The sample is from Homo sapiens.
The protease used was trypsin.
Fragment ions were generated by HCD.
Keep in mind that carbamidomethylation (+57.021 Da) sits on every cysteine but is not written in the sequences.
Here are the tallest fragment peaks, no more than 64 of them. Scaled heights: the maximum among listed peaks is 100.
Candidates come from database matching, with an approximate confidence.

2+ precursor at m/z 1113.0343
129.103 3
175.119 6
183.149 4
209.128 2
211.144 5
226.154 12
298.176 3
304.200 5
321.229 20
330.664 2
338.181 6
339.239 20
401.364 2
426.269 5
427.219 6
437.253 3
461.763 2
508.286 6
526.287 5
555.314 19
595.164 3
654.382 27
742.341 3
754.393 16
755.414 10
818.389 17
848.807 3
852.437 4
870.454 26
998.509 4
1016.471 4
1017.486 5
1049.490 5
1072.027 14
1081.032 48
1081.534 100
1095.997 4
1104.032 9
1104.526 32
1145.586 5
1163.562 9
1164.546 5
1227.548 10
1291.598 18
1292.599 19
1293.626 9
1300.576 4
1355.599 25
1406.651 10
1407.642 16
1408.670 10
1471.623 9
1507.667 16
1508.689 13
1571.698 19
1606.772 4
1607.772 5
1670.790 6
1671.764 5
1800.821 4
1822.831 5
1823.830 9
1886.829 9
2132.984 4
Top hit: KPISEVTDGAFFDYM(+15.99)AVYR
Certainty: very likely, 95%
Formula: C102H149N23O31S
Monoisotopic mass: 2224.0511 Da
Error: +1.3 ppm
Backbone bonds with an ion: 13 of 18
Precursor neutral mass: 2224.054 Da
What each peak is: 175.119 is y1, 338.181 is y2, 437.253 is y3, 508.286 is y4, 818.389 is y6, 1227.548 is y9, 1355.599 is y11, 1571.698 is y13, 1886.829 is y16, 226.154 is b2, 339.239 is b3, 426.269 is b4, 555.314 is b5, 654.382 is b6, 870.454 is b8, 998.509 is b10, 1145.586 is b11, 754.393 is y6-64, 1822.831 is y16-64, 209.128 is b2-17, 321.229 is b3-18, 852.437 is b8-18, 1081.032 is precursor-64^2+, 1104.032 is precursor-18^2+, 1104.526 is precursor-17^2+, 298.176 is internal-PIS, 427.219 is internal-PISE, 526.287 is internal-PISEV, 1081.534 is precursor-64^2+ M+1, 1823.830 is y16-64 M+1